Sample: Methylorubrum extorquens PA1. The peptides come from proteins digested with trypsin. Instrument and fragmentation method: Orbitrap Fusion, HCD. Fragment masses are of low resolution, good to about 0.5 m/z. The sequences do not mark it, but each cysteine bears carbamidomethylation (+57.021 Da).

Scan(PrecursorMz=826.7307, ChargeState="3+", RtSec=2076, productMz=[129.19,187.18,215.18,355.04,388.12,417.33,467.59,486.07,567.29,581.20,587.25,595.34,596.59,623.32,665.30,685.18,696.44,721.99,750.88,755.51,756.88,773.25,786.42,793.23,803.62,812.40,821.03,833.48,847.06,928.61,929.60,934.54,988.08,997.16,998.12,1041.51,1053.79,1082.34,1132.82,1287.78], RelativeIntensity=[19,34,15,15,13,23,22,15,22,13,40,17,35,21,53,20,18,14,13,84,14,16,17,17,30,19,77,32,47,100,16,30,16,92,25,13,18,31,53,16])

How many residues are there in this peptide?
The peptide has 21 residues.

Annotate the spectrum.
y4 567.29
y5 696.44
y6 833.48
y6^2 417.33
y7 934.54
y9^2 596.59
y13^2 803.62
y14^2 847.06
y15^2 928.61
y16^2 997.16
y16^3 665.30
y17^2 1053.79
y18^2 1082.34
y18^3 721.99
y19^2 1132.82
y20^3 793.23
b2 215.18
b6 623.32
b7 786.42
b9^2 486.07
b10 1041.51
b11^2 587.25
b12 1287.78
b14^2 773.25
y16-H2O^2 988.08
a2 187.18
b16^3 or a6 595.34
p-H2O^3 821.03

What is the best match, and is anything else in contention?
TLTGLHYSPAMDEKTHEQTYR (prob. 0.99)